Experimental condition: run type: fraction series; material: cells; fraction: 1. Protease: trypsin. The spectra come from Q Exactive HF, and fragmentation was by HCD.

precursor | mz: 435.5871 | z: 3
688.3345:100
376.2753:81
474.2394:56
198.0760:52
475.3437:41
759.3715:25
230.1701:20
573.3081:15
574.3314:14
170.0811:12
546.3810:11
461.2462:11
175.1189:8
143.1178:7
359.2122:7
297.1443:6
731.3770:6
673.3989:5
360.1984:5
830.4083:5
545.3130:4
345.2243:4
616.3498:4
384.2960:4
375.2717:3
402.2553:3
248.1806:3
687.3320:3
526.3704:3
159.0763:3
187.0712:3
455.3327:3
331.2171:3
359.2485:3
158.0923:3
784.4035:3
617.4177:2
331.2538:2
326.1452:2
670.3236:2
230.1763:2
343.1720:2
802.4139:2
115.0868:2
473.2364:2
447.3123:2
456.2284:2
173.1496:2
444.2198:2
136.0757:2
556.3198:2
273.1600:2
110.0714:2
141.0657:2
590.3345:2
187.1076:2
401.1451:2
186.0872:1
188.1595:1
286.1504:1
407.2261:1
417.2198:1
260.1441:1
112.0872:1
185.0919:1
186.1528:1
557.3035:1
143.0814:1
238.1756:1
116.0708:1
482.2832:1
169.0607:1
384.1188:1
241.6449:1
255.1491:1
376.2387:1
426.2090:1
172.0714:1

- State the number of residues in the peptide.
  Its length is 8 residues.

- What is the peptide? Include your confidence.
  [+229.1629]-EDVDAAVK[+229.1629] [99%]

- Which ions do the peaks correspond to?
  b4	688.3345
y1	376.2753
b2	474.2394
y2	475.3437
b5	759.3715
cleaved tag	230.1701
b3	573.3081
y3	546.3810
b1	359.2122
a5	731.3770
b6	830.4083
a3	545.3130
internal-DA-CO	159.0763
internal-DA	187.0712
a1	331.2171
y1-NH3	359.2485
y4	617.4177
b4-H2O	670.3236
a6	802.4139
internal-AA-CO	115.0868
b2-H2O	456.2284
internal-AA	143.0814
y2++	238.1756